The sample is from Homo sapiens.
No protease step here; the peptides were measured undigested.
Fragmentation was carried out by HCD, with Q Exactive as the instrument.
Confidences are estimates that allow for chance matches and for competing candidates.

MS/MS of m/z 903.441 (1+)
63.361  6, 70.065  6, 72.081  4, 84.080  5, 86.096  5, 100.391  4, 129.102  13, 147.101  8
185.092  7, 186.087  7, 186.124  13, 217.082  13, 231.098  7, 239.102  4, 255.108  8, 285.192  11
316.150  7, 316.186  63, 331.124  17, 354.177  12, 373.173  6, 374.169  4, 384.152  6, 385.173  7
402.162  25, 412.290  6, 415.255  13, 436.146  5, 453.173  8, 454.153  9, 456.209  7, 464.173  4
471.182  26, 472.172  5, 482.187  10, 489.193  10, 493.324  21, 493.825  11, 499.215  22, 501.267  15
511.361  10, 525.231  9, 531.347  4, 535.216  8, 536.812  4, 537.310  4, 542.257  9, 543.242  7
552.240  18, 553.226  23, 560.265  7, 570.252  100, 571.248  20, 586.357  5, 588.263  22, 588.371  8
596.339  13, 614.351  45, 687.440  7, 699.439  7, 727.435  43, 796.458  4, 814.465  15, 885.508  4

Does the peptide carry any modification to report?
No, there is none to report.

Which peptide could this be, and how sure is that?
- SENASVPSL (99%)

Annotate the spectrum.
ion	m/z
imm P	70.065
imm V	72.081
imm L/I	86.096
b_2	217.082
y_3	316.186
b_3	331.124
a_4	374.169
b_4-H2O	384.152
b_4	402.162
y_4	415.255
b_5-H2O	471.182
b_5-NH3	472.172
b_5	489.193
a_6	560.265
b_6-H2O	570.252
b_6	588.263
Likely also present: SEVGKLLSA [z=1] - b_3 316.150, b_4 373.173, b_5 501.267, y_5 531.347, y_6 588.371, b_6 614.351, y_7 687.440, b_7 727.435, b_8 814.465